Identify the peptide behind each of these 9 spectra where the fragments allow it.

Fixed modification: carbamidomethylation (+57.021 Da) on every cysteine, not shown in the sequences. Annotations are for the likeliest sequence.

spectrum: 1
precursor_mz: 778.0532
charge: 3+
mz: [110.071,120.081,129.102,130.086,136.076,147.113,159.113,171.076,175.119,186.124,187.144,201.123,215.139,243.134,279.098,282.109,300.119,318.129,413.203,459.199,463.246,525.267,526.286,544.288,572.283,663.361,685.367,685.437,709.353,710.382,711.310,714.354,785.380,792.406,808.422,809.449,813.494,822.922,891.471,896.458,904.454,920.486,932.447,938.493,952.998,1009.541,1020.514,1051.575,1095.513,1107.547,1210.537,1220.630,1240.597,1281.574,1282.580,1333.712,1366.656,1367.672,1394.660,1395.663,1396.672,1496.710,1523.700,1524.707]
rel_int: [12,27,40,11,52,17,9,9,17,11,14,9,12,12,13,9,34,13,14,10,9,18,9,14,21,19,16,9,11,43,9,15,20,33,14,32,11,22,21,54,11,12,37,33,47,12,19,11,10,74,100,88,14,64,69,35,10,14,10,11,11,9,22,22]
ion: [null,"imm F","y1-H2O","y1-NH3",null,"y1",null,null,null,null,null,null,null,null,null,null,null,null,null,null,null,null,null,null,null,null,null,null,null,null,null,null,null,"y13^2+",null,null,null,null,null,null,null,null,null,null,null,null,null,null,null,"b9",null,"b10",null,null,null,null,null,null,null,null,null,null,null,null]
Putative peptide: (+42.01)-VRDTSFVLM(+15.99)IQNLES(+79.97)IISK with an M+1 precursor
Assignment confidence: about even, 45%
Other contenders: (+42.01)-VRDTSFVLM(+15.99)IQNLESIIS(+79.97)K with an M+1 precursor (less likely, 20%); (+42.01)-VRDTSFVLM(+15.99)IQN(+0.98)LESIIS(+79.97)K (less likely, 20%)

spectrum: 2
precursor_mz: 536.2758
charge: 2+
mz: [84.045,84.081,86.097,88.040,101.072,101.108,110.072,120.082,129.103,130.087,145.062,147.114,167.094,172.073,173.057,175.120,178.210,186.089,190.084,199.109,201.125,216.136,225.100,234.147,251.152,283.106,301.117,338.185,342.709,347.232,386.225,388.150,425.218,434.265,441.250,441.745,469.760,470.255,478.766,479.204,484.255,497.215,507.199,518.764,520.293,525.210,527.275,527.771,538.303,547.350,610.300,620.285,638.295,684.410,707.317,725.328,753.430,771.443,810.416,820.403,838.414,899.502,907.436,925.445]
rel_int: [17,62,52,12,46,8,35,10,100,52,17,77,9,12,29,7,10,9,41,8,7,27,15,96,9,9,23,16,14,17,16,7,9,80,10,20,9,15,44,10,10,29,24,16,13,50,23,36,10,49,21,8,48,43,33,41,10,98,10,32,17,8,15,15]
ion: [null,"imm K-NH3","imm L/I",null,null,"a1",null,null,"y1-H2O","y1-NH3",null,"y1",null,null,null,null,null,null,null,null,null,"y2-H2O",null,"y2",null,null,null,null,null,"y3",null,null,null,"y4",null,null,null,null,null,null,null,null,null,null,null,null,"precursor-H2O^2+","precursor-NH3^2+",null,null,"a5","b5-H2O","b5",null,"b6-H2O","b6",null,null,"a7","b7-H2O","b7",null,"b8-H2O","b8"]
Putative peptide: KLT(+79.97)TNSISK
Assignment confidence: more likely than not, 75%
Other contenders: KLTT(+79.97)NSISK (less likely, 25%)

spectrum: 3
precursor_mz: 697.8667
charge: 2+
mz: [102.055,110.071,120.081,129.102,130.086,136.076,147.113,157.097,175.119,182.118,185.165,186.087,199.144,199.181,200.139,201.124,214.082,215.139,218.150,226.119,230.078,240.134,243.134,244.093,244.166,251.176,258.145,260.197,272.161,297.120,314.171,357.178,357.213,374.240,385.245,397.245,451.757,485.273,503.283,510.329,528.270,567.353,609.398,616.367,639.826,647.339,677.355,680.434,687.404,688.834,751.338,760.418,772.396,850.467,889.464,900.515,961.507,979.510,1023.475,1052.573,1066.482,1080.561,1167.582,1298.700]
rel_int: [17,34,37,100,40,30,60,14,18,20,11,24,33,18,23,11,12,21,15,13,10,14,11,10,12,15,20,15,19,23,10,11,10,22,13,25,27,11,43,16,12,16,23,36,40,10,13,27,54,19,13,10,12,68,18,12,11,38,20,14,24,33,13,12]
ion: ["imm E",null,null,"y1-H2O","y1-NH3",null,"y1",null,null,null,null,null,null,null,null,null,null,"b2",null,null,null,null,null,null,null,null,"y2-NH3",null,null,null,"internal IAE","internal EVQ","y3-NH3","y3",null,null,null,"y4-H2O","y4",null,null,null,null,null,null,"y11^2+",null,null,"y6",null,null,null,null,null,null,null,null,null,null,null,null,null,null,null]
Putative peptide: TLT(+79.97)LQAIAEVQK
Assignment confidence: highly likely, 95%

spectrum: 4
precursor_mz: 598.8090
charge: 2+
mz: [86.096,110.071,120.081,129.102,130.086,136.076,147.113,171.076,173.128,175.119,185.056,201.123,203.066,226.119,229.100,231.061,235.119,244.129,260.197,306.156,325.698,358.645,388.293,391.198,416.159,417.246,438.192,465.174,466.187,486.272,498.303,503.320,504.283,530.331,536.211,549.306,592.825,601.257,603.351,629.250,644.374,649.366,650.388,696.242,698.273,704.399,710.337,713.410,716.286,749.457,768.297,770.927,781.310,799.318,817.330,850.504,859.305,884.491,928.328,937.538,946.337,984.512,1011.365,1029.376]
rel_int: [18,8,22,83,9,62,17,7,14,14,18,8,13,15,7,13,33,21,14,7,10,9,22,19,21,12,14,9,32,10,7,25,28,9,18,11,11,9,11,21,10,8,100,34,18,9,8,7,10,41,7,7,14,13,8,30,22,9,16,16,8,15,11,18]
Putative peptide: no reliable match

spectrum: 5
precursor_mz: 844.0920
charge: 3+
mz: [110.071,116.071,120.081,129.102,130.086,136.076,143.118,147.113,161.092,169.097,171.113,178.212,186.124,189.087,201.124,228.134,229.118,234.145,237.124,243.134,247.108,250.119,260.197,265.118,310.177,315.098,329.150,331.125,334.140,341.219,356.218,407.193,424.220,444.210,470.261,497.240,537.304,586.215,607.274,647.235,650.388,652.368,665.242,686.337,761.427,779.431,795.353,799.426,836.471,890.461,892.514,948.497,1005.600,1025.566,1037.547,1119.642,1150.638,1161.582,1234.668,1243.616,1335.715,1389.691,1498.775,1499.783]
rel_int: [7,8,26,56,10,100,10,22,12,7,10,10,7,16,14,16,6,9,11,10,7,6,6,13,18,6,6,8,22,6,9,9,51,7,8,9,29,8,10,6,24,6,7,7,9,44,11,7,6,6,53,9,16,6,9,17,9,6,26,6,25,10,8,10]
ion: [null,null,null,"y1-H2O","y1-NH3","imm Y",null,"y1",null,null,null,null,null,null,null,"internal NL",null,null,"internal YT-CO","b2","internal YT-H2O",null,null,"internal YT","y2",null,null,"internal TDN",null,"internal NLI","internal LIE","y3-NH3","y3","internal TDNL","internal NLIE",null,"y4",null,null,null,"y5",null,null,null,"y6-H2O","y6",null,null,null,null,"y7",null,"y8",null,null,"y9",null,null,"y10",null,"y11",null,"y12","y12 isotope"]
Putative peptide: Q(+0.98)IAKLKS(+79.97)T(+79.97)YTDNLIELINYK with an M+1 precursor
Assignment confidence: less likely, 30%
Other contenders: QIAKLKS(+79.97)T(+79.97)YTDNLIELINYK with an M+2 precursor (less likely, 25%); QIAKLKS(+79.97)TY(+79.97)TDNLIELINYK with an M+2 precursor (less likely, 15%); QIAKLKST(+79.97)Y(+79.97)TDNLIELINYK with an M+2 precursor (less likely, 10%)

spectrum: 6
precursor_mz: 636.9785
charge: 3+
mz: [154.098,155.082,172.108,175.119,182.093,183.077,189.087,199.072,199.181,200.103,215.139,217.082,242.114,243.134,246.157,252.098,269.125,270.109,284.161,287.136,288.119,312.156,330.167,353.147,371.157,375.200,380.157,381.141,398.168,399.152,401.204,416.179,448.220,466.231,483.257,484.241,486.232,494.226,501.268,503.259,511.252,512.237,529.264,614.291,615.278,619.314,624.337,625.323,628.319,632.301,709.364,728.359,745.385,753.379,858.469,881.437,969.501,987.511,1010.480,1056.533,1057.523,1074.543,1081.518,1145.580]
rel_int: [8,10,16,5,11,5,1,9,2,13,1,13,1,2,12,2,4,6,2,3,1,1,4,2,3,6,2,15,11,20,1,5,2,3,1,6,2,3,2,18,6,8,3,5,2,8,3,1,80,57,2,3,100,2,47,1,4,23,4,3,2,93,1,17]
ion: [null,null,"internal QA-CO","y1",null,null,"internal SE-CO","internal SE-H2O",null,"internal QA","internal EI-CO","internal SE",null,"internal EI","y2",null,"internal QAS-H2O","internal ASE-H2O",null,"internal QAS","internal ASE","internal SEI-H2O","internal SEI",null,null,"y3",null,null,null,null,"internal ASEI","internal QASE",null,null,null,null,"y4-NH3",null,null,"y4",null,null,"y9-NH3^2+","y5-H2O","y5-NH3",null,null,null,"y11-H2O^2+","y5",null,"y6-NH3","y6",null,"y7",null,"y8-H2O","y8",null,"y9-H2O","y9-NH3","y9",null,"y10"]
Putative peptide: (+42.01)-VGT(+79.97)KKQASEIIEQEAR
Assignment confidence: highly likely, 95%

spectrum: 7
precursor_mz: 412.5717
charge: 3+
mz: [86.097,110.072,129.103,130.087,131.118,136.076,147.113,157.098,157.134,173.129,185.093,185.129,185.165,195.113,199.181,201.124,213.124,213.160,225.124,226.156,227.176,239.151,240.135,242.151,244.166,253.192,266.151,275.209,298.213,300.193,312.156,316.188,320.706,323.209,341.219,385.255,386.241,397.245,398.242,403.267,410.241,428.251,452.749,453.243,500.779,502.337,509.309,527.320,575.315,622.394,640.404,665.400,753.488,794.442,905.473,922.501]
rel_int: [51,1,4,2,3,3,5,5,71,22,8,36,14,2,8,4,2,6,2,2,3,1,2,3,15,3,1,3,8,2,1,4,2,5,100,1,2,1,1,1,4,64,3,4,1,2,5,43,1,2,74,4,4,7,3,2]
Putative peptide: no reliable match

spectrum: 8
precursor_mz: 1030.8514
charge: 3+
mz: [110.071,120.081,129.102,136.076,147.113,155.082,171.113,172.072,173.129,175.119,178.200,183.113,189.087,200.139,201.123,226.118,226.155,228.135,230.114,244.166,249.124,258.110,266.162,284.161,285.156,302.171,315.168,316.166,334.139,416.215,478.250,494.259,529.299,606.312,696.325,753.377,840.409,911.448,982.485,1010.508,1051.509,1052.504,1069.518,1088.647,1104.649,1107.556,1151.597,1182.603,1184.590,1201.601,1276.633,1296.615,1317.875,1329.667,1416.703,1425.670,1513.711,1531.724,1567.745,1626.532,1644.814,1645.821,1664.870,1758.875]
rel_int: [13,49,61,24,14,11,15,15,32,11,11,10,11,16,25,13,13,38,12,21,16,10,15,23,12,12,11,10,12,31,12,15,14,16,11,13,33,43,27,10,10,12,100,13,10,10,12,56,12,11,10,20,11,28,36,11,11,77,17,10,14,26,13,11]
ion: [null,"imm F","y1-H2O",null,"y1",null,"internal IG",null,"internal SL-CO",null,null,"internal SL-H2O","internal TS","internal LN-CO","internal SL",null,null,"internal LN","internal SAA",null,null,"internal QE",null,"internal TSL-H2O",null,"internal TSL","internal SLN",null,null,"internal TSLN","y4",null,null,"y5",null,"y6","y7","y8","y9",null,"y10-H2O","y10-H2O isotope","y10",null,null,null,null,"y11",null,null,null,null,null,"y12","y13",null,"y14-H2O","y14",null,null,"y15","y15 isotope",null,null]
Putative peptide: (+42.01)-SPILIGVT(+79.97)KTSLNIDSFISAASFQETTK
Assignment confidence: less likely, 30%
Other contenders: (+42.01)-SPILIGVTKT(+79.97)SLNIDSFISAASFQETTK (less likely, 25%); (+42.01)-S(+79.97)PILIGVTKTSLNIDSFISAASFQETTK (less likely, 25%); (+42.01)-SPILIGVTKTS(+79.97)LNIDSFISAASFQETTK (less likely, 20%)

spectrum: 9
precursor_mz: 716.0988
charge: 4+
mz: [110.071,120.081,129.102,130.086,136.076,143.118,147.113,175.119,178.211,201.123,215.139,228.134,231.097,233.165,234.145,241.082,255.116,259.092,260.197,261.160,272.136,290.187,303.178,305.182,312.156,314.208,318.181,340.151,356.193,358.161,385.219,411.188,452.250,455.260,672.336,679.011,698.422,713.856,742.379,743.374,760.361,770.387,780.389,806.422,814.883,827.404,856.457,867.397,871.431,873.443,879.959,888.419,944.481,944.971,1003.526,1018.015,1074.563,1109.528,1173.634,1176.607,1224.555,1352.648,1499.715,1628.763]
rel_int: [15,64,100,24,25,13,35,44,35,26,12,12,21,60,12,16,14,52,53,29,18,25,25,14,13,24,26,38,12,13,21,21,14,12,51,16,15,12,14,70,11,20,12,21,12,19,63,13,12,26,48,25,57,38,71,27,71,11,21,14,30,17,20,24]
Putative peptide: not identified

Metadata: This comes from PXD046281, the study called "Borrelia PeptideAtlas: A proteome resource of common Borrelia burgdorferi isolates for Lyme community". Species sampled: Borreliella burgdorferi.